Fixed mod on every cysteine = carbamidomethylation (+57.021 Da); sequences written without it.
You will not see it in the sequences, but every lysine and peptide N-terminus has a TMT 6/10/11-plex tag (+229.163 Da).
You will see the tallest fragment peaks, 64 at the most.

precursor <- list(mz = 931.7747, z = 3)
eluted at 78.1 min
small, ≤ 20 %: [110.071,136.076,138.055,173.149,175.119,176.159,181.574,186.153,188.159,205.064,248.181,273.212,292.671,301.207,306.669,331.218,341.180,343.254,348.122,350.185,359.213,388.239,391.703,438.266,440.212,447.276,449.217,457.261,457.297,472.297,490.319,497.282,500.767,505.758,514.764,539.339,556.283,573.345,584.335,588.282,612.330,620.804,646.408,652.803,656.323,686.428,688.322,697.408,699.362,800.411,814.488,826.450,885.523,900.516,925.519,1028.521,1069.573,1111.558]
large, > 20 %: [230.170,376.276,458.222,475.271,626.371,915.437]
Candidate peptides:
* ASSHSTDLM[Oxidation]EAMAM[Oxidation]GSVEASYK (60%)
* ASSHSTDLM[Oxidation]EAM[Oxidation]AMGSVEASYK (40%)
Localization is not certain.
Protein match: Isoform M1 of Pyruvate kinase PKM (Pkm, P52480-2)
Taxon: Mus musculus
Identified fragments for the leading candidate: [(110.071, "immonium H"), (136.076, "immonium Y"), (205.064, "int(M[Oxidation]G)"), (230.170, "tag ion"), (273.212, "a1"), (301.207, "b1"), (306.669, "b4^2"), (341.180, "b5-H2O^2"), (348.122, "int(M[Oxidation]EA)"), (350.185, "b5^2"), (376.276, "y1"), (388.239, "b2"), (391.703, "b6-H2O^2"), (447.276, "a3"), (449.217, "b7-H2O^2"), (457.261, "b3-H2O"), (458.222, "b7^2"), (475.271, "b3"), (505.758, "b8-H2O^2"), (514.764, "b8^2"), (539.339, "y2"), (584.335, "a4"), (588.282, "b9^2"), (612.330, "b4"), (626.371, "y3"), (652.803, "b10^2"), (688.322, "b11^2"), (697.408, "y4"), (699.362, "b5"), (800.411, "b6"), (826.450, "y5"), (915.437, "b7"), (925.519, "y6"), (1028.521, "b8"), (1069.573, "y8"), (1111.558, "b9-CH4SO")]
Further peaks fit a co-eluting peptide: ELTLQAM[Oxidation]ADGVNK, charge 2, m/z 932.52; its peaks: b2 472.297, y2 490.319, b3 573.345, y4 646.408, b4 686.428, b5 814.488, b6 885.523

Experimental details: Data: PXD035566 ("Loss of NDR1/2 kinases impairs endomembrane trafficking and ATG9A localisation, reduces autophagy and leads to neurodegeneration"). The sample under study is from Mus musculus. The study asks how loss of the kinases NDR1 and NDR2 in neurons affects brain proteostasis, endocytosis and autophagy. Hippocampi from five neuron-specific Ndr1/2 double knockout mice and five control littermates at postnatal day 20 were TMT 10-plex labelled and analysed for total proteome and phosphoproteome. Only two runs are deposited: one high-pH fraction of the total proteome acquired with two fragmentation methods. The sample: strain: C57BL/6J background; material: hippocampus; time: postnatal day 20; extract: total proteome (phospho-enrichment flow-through), high-pH reversed-phase fraction; tmt mix: 5 control and 5 Ndr1/2 double knockout hippocampi; fraction: high-pH fraction 4. The protease used was trypsin. Spectra from Orbitrap Eclipse, fragmentation method HCD.